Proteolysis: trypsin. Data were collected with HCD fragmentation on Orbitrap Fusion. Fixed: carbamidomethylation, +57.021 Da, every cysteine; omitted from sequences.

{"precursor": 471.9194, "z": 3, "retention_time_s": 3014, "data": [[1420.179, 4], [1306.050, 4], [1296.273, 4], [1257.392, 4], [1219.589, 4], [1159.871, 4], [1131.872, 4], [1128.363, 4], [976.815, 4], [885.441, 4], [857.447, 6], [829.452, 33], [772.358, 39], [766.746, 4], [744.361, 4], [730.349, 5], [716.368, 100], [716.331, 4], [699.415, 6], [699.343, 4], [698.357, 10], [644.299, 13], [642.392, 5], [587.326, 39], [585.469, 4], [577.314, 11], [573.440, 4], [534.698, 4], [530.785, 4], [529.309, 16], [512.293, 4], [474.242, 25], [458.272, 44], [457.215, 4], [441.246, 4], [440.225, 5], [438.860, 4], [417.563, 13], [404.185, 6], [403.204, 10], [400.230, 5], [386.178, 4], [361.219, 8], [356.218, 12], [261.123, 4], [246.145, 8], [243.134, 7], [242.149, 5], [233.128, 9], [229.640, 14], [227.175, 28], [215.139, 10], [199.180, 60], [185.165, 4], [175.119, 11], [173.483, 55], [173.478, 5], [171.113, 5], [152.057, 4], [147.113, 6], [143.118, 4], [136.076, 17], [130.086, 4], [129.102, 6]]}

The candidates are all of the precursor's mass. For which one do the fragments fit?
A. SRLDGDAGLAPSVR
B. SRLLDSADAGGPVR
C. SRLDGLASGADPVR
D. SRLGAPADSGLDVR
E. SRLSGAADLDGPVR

A, i.e. SRLDGDAGLAPSVR. Matched fragment ions of the b and y series: 10 for A, 1 for B, 2 for C, 1 for D and 1 for E.

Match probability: 0.99
Peak identities:
| m/z | ion |
|---|---|
| 175.12 | y(1) |
| 229.64 | y(4)(2+) |
| 242.15 | internal AGL |
| 361.22 | y(3) |
| 441.25 | y(4)-NH3 |
| 458.27 | y(4) |
| 529.31 | y(5) |
| 642.39 | y(6) |
| 644.30 | b(6) |
| 699.42 | y(7) |
| 744.36 | a(8) |
| 772.36 | b(8) |
| 857.45 | a(9) |
| 885.44 | b(9) |
Likely interfering peptide: ILELANNR, 2+, precursor 471.77. Ions: b(2) 227.18, b(3) 356.22, y(3) 403.20, y(4) 474.24, y(5) 587.33, y(6) 716.37, y(7) 829.45